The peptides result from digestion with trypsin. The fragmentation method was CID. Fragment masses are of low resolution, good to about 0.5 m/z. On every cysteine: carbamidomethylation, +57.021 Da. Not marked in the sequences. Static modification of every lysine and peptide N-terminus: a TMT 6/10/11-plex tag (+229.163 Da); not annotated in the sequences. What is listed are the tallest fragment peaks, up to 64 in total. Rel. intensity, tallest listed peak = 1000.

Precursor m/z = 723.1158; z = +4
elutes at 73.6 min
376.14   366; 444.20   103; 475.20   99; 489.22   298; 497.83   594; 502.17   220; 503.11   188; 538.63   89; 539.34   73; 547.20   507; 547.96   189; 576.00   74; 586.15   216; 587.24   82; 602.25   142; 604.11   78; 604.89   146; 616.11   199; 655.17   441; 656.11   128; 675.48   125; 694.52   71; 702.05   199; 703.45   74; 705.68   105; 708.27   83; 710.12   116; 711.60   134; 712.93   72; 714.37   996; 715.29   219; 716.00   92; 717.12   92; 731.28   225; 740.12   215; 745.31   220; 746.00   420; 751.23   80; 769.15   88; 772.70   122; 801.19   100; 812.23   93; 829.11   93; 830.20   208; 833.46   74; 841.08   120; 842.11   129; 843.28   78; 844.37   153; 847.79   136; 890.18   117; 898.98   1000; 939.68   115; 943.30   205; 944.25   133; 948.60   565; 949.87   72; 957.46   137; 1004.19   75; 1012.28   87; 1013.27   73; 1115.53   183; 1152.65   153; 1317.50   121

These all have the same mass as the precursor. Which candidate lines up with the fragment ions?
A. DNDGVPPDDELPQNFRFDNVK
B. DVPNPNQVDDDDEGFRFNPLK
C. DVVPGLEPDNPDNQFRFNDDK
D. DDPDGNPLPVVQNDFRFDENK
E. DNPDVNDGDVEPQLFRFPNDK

Which one? B, DVPNPNQVDDDDEGFRFNPLK. Number of matched b and y ions: 4 for A, 17 for B, 6 for C, 4 for D and 8 for E.

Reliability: 99%
Peak labels: {"376.14": "y(1)", "489.22": "y(2)", "586.15": "y(3)", "502.17": "y(6)^2", "576.00": "y(7)^2", "604.11": "y(8)^2", "898.98": "y(13)^2", "948.60": "y(14)^2", "1012.28": "y(15)^2", "675.48": "y(15)^3", "746.00": "y(17)^3", "444.20": "b(2)", "655.17": "b(4)", "497.83": "b(7)^2", "547.20": "b(8)^2", "842.11": "b(13)^2", "1152.65": "b(18)^2", "587.24": "y(3)+i", "656.11": "b(4)+i"}